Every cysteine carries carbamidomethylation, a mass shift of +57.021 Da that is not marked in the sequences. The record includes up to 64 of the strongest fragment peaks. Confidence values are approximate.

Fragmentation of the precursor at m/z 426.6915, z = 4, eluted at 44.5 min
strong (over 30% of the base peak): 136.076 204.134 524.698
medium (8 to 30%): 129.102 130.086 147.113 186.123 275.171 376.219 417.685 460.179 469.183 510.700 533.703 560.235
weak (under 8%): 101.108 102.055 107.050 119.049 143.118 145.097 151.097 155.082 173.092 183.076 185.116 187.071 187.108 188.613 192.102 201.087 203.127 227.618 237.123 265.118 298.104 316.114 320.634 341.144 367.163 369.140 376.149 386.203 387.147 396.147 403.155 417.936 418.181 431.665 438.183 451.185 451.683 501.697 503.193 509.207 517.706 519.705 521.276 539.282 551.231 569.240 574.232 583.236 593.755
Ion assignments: 147.113 y1 +K | 204.134 y2 +G | 275.171 y3 +A | 376.219 y4 +T | 188.613 y4++ | 539.282 y5 +Y | 517.706 y10++ | 201.087 b2 +EA | 316.114 b3 +D | 387.147 b4 +A | 129.102 y1-H2O | 130.086 y1-NH3 | 186.123 y2-H2O | 187.108 y2-NH3 | 521.276 y5-H2O | 593.755 y12-H2O++ | 183.076 b2-H2O | 298.104 b3-H2O | 369.140 b4-H2O | 102.055 a1 | 173.092 a2 | 187.071 int(AD) | 237.123 int(YT-CO) | 265.118 int(YT) | 101.108 Imm-K | 136.076 Imm-Y
Interpretation: EADAIAVDGGEVYTAGK with a calcium ion in place of two protons (+37.947 Da) (unlocalised) - probable

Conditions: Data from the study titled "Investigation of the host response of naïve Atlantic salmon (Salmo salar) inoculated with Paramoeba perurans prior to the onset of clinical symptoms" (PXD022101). Species of origin: Salmo salar. Experimental condition: material: blood serum. The protease here was trypsin. Mass spectrometer Q Exactive, fragmentation HCD.